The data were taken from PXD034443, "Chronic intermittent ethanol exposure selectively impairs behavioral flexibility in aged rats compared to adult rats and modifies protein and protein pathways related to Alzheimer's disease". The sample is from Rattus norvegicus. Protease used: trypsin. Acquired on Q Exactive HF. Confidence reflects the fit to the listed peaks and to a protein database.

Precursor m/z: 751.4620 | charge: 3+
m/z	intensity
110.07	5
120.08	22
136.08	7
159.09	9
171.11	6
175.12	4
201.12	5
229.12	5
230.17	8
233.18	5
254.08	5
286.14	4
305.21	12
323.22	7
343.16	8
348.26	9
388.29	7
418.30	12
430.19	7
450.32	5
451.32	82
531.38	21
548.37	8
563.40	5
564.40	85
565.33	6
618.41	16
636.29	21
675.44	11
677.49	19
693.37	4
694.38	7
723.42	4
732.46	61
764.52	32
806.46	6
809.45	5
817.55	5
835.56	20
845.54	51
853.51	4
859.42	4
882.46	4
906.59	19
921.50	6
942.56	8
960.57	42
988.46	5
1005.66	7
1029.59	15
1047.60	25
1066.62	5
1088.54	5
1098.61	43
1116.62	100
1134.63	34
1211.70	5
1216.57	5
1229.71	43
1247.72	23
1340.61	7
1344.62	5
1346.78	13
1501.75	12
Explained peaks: 171.11 [int GL], 201.12 [int LS], 229.12 [int LD], 286.14 [int GLD], 305.21 [cleaved tag], 343.16 [int GGLD], 418.30 [b1], 451.32 [y1], 531.38 [b2], 564.40 [y2], 618.41 [b3], 675.44 [b4], 677.49 [y3], 732.46 [b5], 764.52 [y4], 817.55 [y5-H2O], 835.56 [y5], 845.54 [b6], 906.59 [y6], 942.56 [b7-H2O], 960.57 [b7], 1005.66 [y7], 1029.59 [b8-H2O], 1047.60 [b8], 1116.62 [b9-H2O], 1134.63 [b9], 1229.71 [b10-H2O], 1247.72 [b10], 1346.78 [b11]
Top candidate: [+304.2071]-LLSGGLDSSLVAASLLK[+304.2071] (near certain, 99%)
Modifications: a TMTpro tag on the N-terminus and a TMTpro tag on K17 | Formula: C89[13C]14H180N20[15N]4O30 | Protein: Asparagine synthetase [glutamine-hydrolyzing] (Asns, P49088) | Protein positions: 256-272 | Species: Rattus norvegicus | Cleavage: one end was not made by the enzyme